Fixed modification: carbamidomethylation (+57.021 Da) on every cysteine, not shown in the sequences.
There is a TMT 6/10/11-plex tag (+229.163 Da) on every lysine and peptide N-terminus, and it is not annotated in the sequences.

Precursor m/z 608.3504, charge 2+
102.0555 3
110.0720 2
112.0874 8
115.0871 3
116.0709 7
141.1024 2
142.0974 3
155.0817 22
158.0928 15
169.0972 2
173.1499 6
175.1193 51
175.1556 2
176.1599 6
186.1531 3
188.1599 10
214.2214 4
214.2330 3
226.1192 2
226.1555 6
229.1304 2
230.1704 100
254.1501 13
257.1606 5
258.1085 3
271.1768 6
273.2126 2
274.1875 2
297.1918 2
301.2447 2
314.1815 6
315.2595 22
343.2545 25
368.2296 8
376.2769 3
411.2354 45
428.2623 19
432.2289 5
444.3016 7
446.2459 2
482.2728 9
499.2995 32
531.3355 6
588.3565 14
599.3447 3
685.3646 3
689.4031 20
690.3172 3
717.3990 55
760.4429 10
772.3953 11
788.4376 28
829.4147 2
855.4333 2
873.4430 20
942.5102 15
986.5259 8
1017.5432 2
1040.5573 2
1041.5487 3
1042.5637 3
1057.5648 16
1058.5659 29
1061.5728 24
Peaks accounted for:
  175.1193 y1 +R
  274.1875 y2 +V
  428.2623 y4 +PG
  499.2995 y5 +A
  685.3646 y7 +GE
  772.3953 y8 +S
  873.4430 y9 +T
  343.2545 b1 +L
  444.3016 b2 +T
  531.3355 b3 +S
  588.3565 b4 +G
  717.3990 b5 +E
  788.4376 b6 +A
  942.5102 b8 +PG
  158.0928 y1-NH3
  257.1606 y2-NH3
  314.1815 y3-NH3
  411.2354 y4-NH3
  482.2728 y5-NH3
  855.4333 y9-H2O
  315.2595 a1
  689.4031 a5
  760.4429 a6
  599.3447 precursor-H2O^2+
  141.1024 internal-AP-CO
  155.0817 internal-PG
  169.0972 internal-AP
  226.1192 internal-APG
  254.1501 internal-PGV
  258.1085 internal-GEA
  102.0555 imm(E)
  112.0874 imm(R-NH3)
  230.1704 intact tag
Assignment: LTSGEAPGVR [99%]
Calculated mass: 1214.6822 Da; Precursor mass error: +3.3 ppm; Cleavages seen: 8 of 9; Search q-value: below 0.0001; Protein: Titin (Ttn, A2ASS6); Neutral mass: 1214.686 Da

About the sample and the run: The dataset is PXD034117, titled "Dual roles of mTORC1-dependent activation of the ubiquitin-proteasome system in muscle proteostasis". The sample under study is from Mus musculus. Experimental condition: material: skeletal muscle. For digestion, trypsin was used. Mass spectrometer used: Q Exactive HF.